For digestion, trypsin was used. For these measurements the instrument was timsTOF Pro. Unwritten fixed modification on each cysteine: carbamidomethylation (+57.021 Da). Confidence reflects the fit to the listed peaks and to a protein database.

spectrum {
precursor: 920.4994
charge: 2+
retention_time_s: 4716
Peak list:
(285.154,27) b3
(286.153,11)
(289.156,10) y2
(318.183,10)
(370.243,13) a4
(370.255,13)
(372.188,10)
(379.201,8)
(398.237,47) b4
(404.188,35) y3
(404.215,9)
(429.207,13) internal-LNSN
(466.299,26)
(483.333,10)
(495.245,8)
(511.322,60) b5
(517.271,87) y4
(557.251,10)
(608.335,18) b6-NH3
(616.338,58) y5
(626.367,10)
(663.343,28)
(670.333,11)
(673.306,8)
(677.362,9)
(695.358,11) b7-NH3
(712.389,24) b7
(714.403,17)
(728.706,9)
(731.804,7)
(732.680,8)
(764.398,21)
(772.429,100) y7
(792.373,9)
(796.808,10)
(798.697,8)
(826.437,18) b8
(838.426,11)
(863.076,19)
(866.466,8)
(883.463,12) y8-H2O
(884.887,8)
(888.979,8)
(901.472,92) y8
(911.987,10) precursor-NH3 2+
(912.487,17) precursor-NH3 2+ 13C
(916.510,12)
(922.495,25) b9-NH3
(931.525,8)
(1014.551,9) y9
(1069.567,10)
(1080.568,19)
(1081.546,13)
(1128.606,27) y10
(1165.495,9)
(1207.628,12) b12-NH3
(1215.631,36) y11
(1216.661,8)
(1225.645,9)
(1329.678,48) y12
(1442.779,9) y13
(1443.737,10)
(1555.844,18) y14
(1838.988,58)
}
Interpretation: GINILNSNLEGVVIDNR - firm, 99%
Modified residues: none
Monoisotopic mass: 1838.9850 Da
Precursor error: -0.4 ppm
Intensity explained: 64%